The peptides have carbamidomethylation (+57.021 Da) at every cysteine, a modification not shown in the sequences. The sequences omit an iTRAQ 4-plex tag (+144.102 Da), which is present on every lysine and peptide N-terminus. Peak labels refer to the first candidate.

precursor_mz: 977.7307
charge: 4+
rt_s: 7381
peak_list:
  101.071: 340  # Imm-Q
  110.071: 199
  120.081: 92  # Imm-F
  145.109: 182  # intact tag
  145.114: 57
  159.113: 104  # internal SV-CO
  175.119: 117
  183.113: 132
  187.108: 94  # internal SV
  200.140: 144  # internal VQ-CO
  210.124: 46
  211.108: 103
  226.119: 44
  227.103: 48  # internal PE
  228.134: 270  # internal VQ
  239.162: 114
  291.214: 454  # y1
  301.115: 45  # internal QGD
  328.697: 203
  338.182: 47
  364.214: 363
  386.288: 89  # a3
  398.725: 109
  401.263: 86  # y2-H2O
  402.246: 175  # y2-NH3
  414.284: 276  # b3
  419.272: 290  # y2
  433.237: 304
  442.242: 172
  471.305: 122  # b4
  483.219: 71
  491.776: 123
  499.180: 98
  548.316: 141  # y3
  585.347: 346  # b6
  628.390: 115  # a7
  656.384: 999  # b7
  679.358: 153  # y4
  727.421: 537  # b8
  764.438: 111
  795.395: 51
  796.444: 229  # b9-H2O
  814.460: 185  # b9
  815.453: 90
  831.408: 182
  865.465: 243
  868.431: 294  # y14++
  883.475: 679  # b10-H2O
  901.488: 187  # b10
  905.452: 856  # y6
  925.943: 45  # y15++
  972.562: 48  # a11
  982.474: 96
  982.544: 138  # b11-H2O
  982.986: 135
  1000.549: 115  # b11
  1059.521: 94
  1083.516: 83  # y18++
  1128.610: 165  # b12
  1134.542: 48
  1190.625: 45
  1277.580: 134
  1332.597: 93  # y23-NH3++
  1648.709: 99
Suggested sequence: IGVGGGAASSVQVQGDNTSDLDFGAVQRGDPEMEQK
Assignment confidence: 99%
Competing matches: none in contention
Elemental formula: C157[13C]6H263N47[15N]2O60S; Share of listed intensity explained: 69%; Bond coverage: 17 of 35; Protein match: Phosphoribosylformylglycinamidine synthase (Pfas, Q5SUR0); Organism: Mus musculus; Precursor neutral mass: 3906.894 Da

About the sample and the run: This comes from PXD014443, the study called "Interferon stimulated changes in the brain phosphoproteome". Sample origin: Mus musculus. The protein sample was treated with trypsin for digestion. Acquisition instrument: Q Exactive.